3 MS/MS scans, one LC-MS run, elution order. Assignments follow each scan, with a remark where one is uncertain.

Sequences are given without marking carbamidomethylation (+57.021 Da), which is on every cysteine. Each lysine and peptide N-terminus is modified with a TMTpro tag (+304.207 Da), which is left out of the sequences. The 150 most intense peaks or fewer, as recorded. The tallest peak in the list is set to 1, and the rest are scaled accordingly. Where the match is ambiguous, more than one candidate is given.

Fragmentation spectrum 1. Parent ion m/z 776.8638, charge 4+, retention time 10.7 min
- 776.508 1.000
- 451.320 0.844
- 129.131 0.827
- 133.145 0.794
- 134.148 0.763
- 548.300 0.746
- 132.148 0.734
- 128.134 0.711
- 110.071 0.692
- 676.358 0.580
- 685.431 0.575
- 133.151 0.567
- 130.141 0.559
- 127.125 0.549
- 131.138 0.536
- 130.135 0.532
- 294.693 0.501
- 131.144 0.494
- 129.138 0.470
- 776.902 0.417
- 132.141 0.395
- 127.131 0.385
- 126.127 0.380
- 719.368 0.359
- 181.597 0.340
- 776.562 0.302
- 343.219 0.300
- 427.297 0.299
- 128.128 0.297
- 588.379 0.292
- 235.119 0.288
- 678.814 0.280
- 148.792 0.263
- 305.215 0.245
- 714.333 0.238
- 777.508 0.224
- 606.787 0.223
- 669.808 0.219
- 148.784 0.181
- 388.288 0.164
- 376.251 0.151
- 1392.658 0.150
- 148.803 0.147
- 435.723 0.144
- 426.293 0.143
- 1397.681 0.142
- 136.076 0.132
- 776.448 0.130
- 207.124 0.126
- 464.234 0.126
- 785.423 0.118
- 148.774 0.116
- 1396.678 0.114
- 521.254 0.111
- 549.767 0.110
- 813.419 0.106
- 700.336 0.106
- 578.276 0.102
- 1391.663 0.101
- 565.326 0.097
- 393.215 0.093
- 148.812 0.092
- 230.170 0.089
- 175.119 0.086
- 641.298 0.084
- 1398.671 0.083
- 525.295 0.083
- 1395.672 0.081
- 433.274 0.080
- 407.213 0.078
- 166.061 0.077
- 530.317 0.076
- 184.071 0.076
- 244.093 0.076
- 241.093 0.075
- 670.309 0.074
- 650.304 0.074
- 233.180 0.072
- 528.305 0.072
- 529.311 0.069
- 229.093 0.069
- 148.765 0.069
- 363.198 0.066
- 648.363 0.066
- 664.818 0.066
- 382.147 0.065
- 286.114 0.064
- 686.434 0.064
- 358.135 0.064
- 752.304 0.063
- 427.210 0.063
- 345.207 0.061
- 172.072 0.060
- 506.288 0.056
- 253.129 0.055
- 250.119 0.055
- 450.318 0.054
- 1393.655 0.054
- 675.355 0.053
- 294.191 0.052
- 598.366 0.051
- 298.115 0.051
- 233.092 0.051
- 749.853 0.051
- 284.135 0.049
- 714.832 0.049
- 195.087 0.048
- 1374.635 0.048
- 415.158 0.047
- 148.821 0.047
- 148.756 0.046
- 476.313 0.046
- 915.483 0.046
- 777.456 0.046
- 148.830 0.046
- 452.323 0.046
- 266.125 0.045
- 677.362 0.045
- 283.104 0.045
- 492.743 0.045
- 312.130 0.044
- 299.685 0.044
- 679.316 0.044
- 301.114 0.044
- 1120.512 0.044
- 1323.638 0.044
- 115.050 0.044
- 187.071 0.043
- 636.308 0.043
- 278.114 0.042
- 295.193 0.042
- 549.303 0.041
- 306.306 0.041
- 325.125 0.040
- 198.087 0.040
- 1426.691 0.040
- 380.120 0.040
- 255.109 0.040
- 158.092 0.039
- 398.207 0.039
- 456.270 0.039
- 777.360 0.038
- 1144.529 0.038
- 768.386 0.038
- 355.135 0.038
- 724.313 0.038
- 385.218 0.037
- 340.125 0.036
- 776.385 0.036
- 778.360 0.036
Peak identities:
- y1, 451.320
- y2, 588.379
- y2^2, 294.693
- y3, 685.431
- y3^2, 343.219
- y5, 915.483
- b1, 376.251
- b2, 433.274
- b3, 548.300
- b4, 676.358
- b5, 813.419
- b5^2, 407.213
- b6^2, 435.723
- b7^2, 464.234
- b8^2, 492.743
- b9^2, 521.254
- b10^2, 549.767
- b11^2, 578.276
- b12^2, 606.787
- b13^2, 650.304
- b14^2, 678.814
- b15^2, 714.333
- b16^2, 749.853
- b6-NH3^2, 427.210
- b13-H2O^2, 641.298
- b14-H2O^2, 669.808
- a4, 648.363
- a5, 785.423
- internal GG, 115.050
- internal GGG, 172.072
- internal GE, 187.071
- internal HG, 195.087
- internal PH-CO, 207.124
- internal GGGG, 229.093
- internal PH, 235.119
- internal DQ, 244.093
- internal NY-CO, 250.119
- internal QH, 266.125
- internal NY, 278.114
- internal GDQ, 301.114
- internal GGEN, 358.135
- imm H, 110.071
- imm Y, 136.076
- tag ion, 305.215
- reporter, 126.127
- reporter, 127.125
- reporter, 127.131
- reporter, 128.128
- reporter, 128.134
- reporter, 129.131
- reporter, 129.138
- reporter, 130.135
- reporter, 130.141
- reporter, 131.138
- reporter, 131.144
- reporter, 132.141
- reporter, 132.148
- reporter, 133.145
- reporter, 133.151
- reporter, 134.148
- y2^2 isotope, 295.193
- y1 isotope, 452.323
- b3 isotope, 549.303
- b14-H2O^2 isotope, 670.309
- b4 isotope, 677.362
- b14^2 isotope, 679.316
- y3 isotope, 686.434
- b15^2 isotope, 714.832
Ranking: {"AGDQHGGGGGGGSGAAGGGGGENYDDPHK": "99%"}
Protein: Heterogeneous nuclear ribonucleoprotein L (Hnrnpl, Q8R081)
Location: 66-94
Order taken from the database: G17-Y24

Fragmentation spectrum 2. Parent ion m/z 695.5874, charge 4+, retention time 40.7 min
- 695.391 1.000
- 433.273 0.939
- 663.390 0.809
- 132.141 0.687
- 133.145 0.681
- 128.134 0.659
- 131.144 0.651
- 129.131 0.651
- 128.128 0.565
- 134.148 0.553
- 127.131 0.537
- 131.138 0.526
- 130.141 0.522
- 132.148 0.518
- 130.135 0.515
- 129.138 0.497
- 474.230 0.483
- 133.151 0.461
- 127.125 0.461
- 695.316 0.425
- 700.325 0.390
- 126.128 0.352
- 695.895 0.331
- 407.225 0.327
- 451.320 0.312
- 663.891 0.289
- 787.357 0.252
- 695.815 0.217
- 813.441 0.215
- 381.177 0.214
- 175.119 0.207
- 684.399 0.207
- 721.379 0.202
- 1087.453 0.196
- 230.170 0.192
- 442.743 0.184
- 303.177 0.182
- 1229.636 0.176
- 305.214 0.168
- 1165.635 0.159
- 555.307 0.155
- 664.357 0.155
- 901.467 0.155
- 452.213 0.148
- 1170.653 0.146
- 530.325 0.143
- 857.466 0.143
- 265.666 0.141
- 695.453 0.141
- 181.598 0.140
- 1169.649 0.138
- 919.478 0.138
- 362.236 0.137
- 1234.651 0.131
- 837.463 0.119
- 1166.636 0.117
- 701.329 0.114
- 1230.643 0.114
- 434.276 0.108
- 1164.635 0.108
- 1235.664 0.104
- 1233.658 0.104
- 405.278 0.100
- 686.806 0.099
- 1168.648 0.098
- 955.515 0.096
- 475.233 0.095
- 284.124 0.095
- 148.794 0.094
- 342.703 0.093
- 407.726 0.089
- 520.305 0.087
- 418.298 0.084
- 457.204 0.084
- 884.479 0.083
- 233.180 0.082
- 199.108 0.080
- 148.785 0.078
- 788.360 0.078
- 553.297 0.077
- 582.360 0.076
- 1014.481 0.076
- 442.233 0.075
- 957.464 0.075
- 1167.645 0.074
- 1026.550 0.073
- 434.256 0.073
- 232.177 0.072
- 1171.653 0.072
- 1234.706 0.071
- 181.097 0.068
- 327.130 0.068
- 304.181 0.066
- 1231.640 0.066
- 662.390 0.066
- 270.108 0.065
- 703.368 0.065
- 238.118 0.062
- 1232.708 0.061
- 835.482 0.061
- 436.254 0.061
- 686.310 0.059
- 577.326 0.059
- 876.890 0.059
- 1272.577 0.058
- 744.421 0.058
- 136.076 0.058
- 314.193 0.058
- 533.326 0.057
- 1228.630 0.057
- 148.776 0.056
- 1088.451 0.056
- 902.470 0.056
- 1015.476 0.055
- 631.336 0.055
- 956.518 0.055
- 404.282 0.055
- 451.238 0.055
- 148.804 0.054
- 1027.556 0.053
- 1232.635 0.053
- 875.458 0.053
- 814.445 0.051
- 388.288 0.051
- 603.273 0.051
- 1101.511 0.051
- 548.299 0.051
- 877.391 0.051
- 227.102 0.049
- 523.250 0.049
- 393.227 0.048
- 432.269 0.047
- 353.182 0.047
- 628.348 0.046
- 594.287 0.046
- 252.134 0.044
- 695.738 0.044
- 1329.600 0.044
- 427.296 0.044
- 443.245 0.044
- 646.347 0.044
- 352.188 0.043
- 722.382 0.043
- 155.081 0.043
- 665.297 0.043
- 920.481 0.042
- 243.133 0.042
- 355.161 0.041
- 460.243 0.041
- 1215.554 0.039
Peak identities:
- y1, 175.119
- y4, 474.230
- y5, 603.273
- y6, 700.325
- y7, 787.357
- y9, 957.464
- y10, 1014.481
- y11, 1101.511
- y13, 1215.554
- y14, 1272.577
- y15, 1329.600
- y15^2, 665.297
- y20^2, 876.890
- b1, 362.236
- b2, 433.273
- b3, 530.325
- b5, 684.399
- b6, 813.441
- b7, 884.479
- b8, 955.515
- b9, 1026.550
- y4-NH3, 457.204
- a2, 405.278
- internal PPG, 252.134
- internal PGD, 270.108
- internal PGE, 284.124
- internal PGDG, 327.130
- internal PGEA, 355.161
- internal PPGE, 381.177
- internal PPGEA, 452.213
- internal PPGEAA, 523.250
- tag ion, 305.214
- reporter, 126.128
- reporter, 127.125
- reporter, 127.131
- reporter, 128.128
- reporter, 128.134
- reporter, 129.131
- reporter, 129.138
- reporter, 130.135
- reporter, 130.141
- reporter, 131.138
- reporter, 131.144
- reporter, 132.141
- reporter, 132.148
- reporter, 133.145
- reporter, 133.151
- reporter, 134.148
- b2 isotope, 434.276
- y4 isotope, 475.233
- y6 isotope, 701.329
- y7 isotope, 788.360
- b6 isotope, 814.445
- y20^2 isotope, 877.391
- b8 isotope, 956.518
- y10 isotope, 1015.476
- b9 isotope, 1027.556
Ranking: {"GAPPGEAAAPGDGPGGGGSGGLSPEPSDR via the M+1 peak": "99%"}
Protein: Starch-binding domain-containing protein 1 (Stbd1, Q8C7E7)
Location: 42-70
Order taken from the database: P4-G5, P10-P14, G21-L22, P26-D28

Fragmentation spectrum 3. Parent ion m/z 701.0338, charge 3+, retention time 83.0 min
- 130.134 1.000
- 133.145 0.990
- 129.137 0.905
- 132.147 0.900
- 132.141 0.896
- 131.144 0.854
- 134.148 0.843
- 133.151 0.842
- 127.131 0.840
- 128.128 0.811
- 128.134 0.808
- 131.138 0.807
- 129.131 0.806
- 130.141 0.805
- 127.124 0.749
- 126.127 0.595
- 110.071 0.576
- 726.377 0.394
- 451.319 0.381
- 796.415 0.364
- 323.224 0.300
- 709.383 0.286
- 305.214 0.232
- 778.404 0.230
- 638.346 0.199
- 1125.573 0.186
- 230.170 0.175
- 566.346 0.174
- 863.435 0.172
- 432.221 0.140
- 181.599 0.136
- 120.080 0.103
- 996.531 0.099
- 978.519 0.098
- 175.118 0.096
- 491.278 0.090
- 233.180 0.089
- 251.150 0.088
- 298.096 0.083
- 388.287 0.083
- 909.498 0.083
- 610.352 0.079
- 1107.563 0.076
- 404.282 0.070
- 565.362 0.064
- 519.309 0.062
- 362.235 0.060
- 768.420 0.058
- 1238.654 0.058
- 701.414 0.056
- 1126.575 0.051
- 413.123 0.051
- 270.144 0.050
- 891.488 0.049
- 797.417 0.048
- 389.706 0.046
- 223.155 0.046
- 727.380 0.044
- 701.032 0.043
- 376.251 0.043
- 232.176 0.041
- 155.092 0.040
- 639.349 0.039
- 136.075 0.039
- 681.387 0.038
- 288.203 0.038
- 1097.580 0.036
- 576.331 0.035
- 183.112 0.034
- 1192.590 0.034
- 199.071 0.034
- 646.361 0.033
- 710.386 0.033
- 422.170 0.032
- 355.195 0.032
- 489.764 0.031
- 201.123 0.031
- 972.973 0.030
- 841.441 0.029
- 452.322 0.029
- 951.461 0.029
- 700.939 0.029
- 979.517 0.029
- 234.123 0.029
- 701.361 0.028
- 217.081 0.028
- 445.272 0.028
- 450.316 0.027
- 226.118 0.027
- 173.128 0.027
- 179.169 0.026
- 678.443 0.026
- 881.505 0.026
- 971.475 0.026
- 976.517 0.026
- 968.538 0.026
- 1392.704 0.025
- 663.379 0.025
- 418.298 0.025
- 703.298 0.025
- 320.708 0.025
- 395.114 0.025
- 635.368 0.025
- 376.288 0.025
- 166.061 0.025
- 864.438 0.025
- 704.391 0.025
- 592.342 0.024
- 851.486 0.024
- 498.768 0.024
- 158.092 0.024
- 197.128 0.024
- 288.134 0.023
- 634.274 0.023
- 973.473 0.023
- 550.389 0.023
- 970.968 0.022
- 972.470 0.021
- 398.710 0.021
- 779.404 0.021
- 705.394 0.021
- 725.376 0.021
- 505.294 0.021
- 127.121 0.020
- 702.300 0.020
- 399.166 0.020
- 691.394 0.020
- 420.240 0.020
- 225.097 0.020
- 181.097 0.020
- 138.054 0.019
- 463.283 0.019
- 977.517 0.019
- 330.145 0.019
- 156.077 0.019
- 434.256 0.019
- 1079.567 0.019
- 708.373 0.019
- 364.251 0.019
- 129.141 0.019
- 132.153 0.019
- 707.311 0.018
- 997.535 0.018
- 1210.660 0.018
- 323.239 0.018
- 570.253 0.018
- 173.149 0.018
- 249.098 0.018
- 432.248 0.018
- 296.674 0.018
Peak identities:
- y1, 451.319
- y2, 566.346
- y3, 726.377
- y4, 863.435
- y4^2, 432.221
- y5, 976.517
- y7, 1192.590
- y9, 1392.704
- b1, 362.235
- b2, 491.278
- b3, 638.346
- b4, 709.383
- b5, 796.415
- b6, 909.498
- b7, 996.531
- b8, 1125.573
- b9, 1238.654
- y3-H2O, 708.373
- b5-H2O, 778.404
- b6-H2O, 891.488
- b7-H2O, 978.519
- b8-H2O, 1107.563
- a2, 463.283
- a3, 610.352
- a4, 681.387
- a5, 768.420
- a6, 881.505
- a7, 968.538
- a8, 1097.580
- a9, 1210.660
- p^3, 701.032
- internal SL-CO, 173.128
- internal SL-H2O, 183.112
- internal SE-H2O, 199.071
- internal SL, 201.123
- internal SE, 217.081
- internal LH-CO, 223.155
- internal LH, 251.150
- internal HC, 298.096
- internal HCD, 413.123
- imm H, 110.071
- imm F, 120.080
- tag ion, 305.214
- reporter, 126.127
- reporter, 127.121
- reporter, 127.124
- reporter, 127.131
- reporter, 128.128
- reporter, 128.134
- reporter, 129.131
- reporter, 129.137
- reporter, 129.141
- reporter, 130.134
- reporter, 130.141
- reporter, 131.138
- reporter, 131.144
- reporter, 132.141
- reporter, 132.147
- reporter, 132.153
- reporter, 133.145
- reporter, 133.151
- reporter, 134.148
- y1 isotope, 452.322
- b3 isotope, 639.349
- p^3 isotope, 701.361
- b4 isotope, 710.386
- y3 isotope, 727.380
- b5-H2O isotope, 779.404
- b5 isotope, 797.417
- y4 isotope, 864.438
- y5 isotope, 977.517
- b7-H2O isotope, 979.517
- b7 isotope, 997.535
- b8 isotope, 1126.575
Ranking: {"GT(fo)FASLSELHCDK": "55%", "GTFAS(fo)LSELHCDK": "20%", "other": "25%"}
These differ only in where the modification sits.

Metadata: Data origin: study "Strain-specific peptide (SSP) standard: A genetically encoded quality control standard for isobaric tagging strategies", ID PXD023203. The sample was prepared from Mus musculus. Experimental condition: material: liver; mixed channels: liver from 8 mouse strains (129S1/SvImJ, A/J, C57BL/6J, CAST/EiJ, NOD/ShiLtJ, NZO/HlLtJ, PWK/PhJ, WSB/EiJ). Proteins were subjected to digestion with trypsin. Fragmentation: HCD; instrument: Orbitrap Eclipse.